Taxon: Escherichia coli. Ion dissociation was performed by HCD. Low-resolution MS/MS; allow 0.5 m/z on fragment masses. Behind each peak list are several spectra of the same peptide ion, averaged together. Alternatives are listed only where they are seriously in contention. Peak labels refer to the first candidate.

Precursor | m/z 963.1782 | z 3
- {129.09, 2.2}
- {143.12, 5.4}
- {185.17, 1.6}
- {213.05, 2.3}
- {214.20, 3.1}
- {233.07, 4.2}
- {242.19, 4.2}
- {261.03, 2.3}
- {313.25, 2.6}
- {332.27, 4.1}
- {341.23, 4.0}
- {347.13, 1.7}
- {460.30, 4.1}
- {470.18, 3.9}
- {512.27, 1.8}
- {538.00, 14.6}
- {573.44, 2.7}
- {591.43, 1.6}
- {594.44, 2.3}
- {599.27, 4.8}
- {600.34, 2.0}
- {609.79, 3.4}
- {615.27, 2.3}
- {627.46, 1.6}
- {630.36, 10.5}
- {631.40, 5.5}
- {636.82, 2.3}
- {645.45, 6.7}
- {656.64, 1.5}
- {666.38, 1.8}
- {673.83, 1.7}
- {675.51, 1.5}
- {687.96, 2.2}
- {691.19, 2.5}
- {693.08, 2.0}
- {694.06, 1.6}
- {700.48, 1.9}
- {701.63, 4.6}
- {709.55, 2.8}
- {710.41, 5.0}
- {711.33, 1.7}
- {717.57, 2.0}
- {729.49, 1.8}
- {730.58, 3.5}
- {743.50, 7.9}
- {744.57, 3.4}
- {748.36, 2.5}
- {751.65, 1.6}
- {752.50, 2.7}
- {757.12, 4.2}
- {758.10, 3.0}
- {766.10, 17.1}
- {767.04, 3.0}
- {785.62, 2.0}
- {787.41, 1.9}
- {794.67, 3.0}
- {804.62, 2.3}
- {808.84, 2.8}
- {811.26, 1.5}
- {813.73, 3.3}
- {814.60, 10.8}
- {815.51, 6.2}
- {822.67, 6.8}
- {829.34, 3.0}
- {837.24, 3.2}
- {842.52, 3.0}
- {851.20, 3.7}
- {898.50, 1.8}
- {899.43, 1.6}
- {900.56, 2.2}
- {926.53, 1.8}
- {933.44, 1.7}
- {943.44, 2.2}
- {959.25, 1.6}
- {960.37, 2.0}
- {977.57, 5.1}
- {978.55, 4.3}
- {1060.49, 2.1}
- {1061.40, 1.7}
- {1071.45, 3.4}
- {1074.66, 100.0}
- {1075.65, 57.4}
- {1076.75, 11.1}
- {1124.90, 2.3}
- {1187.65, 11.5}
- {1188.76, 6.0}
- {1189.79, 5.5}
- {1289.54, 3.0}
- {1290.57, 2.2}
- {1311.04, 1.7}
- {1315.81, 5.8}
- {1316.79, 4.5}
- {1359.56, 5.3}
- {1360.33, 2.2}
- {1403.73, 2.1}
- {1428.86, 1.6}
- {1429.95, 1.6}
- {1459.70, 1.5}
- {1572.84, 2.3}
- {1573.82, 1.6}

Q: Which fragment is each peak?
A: 460.30 y4, 573.44 y5, 630.36 y6, 743.50 y7, 814.60 y8, 977.57 y9, 1074.66 y10, 538.00 y10++, 1187.65 y11, 594.44 y11++, 1315.81 y12, 1428.86 y13, 1459.70 b13, 730.58 b13++, 1572.84 b14, 143.12 a2, 631.40 y6 M+1, 744.57 y7 M+1, 815.51 y8 M+1, 1075.65 y10 M+1, 1188.76 y11 M+1, 1316.79 y12 M+1, 1429.95 y13 M+1, 1573.82 b14 M+1

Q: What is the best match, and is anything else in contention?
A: GIPDQEEETNKFAIQIPYALGIIATR 0.98

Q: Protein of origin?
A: Cytochrome bd-I ubiquinol oxidase subunit 1 (cydA, P0ABJ9), residues 273 to 298.

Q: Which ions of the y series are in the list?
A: y4, y5, y6, y7, y8, y9, y10, y11, y12 and y13.